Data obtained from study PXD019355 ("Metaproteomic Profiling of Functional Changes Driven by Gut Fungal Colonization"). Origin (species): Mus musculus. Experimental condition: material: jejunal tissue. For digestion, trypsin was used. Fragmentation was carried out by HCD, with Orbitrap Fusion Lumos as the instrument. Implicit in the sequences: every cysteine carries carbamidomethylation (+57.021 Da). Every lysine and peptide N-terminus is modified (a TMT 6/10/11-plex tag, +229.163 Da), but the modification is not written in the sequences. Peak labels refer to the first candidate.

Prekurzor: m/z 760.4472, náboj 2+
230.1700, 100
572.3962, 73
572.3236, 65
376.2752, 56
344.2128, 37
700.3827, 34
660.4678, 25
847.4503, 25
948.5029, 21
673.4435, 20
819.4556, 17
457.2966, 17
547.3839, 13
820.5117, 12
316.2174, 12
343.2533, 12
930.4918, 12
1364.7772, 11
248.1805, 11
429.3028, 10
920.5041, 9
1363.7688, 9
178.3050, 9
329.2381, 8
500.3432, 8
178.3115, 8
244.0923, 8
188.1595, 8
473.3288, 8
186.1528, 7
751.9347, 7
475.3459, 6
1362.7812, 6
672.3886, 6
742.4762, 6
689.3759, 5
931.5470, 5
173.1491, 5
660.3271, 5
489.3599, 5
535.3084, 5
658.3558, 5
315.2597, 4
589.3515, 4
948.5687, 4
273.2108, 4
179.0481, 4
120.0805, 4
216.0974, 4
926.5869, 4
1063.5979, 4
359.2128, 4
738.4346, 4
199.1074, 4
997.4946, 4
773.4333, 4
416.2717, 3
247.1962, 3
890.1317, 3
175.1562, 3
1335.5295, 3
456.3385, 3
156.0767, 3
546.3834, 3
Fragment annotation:
230.1700	whole tag
572.3962	y3
572.3236	b3
376.2752	y1
344.2128	b1
700.3827	b4
847.4503	b5
948.5029	b6
673.4435	y4
819.4556	a5
457.2966	b2
820.5117	y5
316.2174	a1
930.4918	b6-H2O
429.3028	a2
920.5041	a6
244.0923	internal DQ
751.9347	p-NH3^2+
475.3459	y2
672.3886	a4
931.5470	y6-NH3
948.5687	y6
120.0805	F immonium
216.0974	internal DQ-CO
1063.5979	y7
199.1074	internal TP
What it could be:
1. NLDQFTPVK	0.99
Modified residues: only the fixed ones
Intensity explained: 70%
From protein: F-actin-capping protein subunit alpha-2 (Capza2, P47754)
Residues: 58-66
Organism: Mus musculus
Peptide ends: one end was not made by the enzyme